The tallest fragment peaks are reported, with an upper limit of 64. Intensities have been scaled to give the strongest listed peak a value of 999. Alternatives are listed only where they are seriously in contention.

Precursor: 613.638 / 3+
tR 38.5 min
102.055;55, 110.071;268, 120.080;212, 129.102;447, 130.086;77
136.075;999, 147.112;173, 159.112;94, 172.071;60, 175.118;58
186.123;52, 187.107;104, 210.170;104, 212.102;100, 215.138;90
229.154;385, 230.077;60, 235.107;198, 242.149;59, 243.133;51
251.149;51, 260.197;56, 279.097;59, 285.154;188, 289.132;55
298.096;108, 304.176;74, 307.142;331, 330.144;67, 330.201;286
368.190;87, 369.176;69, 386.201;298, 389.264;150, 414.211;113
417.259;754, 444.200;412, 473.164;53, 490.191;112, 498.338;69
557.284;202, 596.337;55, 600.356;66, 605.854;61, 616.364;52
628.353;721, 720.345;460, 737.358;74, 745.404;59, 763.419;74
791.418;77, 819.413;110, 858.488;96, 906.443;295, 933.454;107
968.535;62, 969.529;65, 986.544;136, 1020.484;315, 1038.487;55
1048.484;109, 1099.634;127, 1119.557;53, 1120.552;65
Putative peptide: RFLPNYDNVYLHC(cam)K 99%
Modified residues: carbamidomethylation on C13
Share of listed intensity explained: 68%
Cleavages seen: 11 of 13
From protein: ZP domain-containing protein-like (LOC116301744, A0A6P8IIX3)
Location: 258-271
Neutral mass: 1837.892 Da
Fragment annotation:
mz,ion
110.071,imm H
120.080,imm F
129.102,y1-H2O
130.086,y1-NH3
136.075,imm Y
147.112,y1
212.102,int. PN
230.077,int. DN
251.149,int. LH
279.097,int. YD
289.132,y2-H2O
298.096,int. HC(cam)
304.176,b2
307.142,y2
389.264,a3
414.211,int. YLH
417.259,b3
444.200,y3
490.191,int. PNYD
557.284,y4
600.356,a5
628.353,b5
720.345,y5
763.419,a6
791.418,b6
819.413,y6
906.443,b7
933.454,y7
1020.484,b8
1048.484,y8
1119.557,b9
1120.552,b9 13C

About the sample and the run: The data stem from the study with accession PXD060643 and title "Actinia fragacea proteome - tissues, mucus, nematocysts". Sample source (organism): Actinia fragacea. Conditions of this sample: extract: SDT buffer protein extract, trypsin digest. Cleavage enzyme: trypsin. Instrument used: Q Exactive HF.